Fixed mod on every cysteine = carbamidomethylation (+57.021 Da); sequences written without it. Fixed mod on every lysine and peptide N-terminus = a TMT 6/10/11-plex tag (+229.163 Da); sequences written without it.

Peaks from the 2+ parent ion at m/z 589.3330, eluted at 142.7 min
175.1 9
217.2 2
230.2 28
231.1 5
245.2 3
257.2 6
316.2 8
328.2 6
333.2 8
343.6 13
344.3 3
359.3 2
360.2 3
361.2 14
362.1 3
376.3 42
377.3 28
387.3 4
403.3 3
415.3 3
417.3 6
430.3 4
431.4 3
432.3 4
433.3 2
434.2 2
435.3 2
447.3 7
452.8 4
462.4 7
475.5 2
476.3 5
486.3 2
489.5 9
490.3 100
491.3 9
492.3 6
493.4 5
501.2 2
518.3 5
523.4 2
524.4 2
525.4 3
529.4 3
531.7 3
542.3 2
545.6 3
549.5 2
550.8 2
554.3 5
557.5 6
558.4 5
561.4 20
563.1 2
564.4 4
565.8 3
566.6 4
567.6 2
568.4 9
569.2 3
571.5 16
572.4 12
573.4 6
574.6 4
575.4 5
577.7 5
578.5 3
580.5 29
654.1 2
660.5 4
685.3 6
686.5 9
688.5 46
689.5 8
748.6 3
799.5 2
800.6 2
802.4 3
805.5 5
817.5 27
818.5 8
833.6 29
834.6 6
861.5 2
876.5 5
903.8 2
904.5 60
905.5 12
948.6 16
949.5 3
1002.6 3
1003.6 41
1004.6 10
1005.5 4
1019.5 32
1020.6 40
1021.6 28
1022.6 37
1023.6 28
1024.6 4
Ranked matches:
1) MEVPFAVR (95%)
Formula: C51[13C]4H89N12[15N]O13S
Matched intensity: 47%
Bonds covered: 6 of 7
Explained peaks: 175.1 = y1; 257.2 = y2-NH3; 328.2 = y3-NH3; 333.2 = a1; 361.2 = b1; 362.1 = b1 13C; 462.4 = a2; 490.3 = b2; 491.3 = b2 13C; 561.4 = a3; 571.5 = b3-H2O; 580.5 = precursor-H2O^2+; 686.5 = b4; 688.5 = y6; 689.5 = y6 13C; 799.5 = y7-H2O; 817.5 = y7; 818.5 = y7 13C; 833.6 = b5; 834.6 = b5 13C; 904.5 = b6; 905.5 = b6 13C; 1003.6 = b7; 1004.6 = b7 13C

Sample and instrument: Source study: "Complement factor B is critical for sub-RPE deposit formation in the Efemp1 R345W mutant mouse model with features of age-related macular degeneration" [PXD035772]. Material from Mus musculus was analysed. Whole eyes minus lens; reduction, alkylation, ethanol-chloroform precipitation, trypsin digestion, TMT11 labelling, pooled, high-pH reversed-phase fractionation into 12 fractions, SPS-MS3 on Orbitrap Fusion Lumos. The protease here was trypsin. Instrument: Orbitrap Fusion Lumos, CID. Fragments were measured at unit resolution, so match them within 0.5 m/z.